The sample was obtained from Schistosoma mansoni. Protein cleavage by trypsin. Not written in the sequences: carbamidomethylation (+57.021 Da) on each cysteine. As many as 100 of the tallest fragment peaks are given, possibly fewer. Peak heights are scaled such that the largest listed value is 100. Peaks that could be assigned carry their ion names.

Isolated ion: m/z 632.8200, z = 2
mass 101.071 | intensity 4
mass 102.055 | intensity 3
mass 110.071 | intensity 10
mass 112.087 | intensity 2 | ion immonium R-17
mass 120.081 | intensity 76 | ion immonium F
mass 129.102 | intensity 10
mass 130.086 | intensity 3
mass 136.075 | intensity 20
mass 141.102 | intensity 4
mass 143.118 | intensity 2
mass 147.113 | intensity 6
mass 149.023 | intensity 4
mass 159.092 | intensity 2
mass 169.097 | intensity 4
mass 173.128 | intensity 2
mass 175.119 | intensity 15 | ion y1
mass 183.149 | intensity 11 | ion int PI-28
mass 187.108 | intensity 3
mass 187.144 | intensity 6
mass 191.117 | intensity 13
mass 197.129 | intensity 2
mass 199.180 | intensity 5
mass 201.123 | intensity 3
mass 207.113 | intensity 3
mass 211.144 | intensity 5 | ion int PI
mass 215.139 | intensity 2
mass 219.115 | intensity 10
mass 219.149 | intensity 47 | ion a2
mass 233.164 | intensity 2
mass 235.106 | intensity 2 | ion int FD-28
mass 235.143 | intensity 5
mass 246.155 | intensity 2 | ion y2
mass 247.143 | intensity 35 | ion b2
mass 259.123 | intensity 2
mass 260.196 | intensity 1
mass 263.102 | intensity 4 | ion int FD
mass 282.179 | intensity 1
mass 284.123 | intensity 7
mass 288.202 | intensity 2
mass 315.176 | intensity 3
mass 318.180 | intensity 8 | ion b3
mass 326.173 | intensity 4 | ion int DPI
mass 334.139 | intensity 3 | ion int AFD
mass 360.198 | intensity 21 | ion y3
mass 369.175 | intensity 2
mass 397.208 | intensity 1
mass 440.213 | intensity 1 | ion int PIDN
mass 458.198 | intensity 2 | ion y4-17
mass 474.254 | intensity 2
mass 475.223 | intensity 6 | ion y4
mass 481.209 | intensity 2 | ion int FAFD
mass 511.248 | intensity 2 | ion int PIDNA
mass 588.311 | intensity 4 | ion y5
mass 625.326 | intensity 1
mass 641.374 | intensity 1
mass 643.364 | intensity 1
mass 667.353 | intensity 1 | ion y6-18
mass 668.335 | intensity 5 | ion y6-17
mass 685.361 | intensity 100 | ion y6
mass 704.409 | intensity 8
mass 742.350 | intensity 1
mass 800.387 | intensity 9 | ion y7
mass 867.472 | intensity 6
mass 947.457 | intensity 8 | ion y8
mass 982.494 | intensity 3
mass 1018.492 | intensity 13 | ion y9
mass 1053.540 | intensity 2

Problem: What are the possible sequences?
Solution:
- VFAFDPIDNAR (confidence 99%)